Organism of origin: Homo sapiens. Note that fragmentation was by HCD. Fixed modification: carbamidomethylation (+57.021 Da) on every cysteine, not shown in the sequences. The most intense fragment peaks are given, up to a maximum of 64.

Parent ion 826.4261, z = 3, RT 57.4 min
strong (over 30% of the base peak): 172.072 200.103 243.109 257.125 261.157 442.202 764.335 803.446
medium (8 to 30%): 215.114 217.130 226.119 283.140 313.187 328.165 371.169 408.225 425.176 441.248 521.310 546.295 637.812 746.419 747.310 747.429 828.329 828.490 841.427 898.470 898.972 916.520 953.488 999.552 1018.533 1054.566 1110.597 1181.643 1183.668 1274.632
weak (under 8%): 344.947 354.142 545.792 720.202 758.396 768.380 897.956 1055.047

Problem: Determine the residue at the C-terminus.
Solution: Lysine (K).

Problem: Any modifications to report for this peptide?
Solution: Yes. Mods: carbamylation on the N-terminus.

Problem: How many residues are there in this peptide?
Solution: It has 23 residues.

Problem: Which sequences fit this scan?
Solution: (+43.01)-AGAQALQLFESHAGHLGPQLFNK
Assignment confidence: very high, 99%

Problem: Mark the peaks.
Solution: 172.07 b2; 200.10 internal AQ; 215.11 a3; 226.12 internal PQ; 243.11 b3; 257.13 internal GAQ; 261.16 y2; 283.14 internal GPQ; 313.19 internal QAL; 354.14 b4-NH3; 371.17 b4; 408.23 y3; 425.18 b5-NH3; 441.25 internal QALQ; 442.20 b5; 521.31 y4; 746.42 y6; 803.45 y7; 841.43 y15++; 897.96 y16++; 916.52 y8; 953.49 y17-NH3++; 1018.53 y18++; 1110.60 y10; 1181.64 y11

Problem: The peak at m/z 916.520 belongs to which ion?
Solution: m/z 916.520 is identified as y8, representing the last 8 residues (LGPQLFNK), charge 1+.

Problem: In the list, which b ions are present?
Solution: b2, b3, b4 and b5.

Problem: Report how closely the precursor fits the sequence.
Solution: Calc. m/z 826.4277, error -1.9 ppm.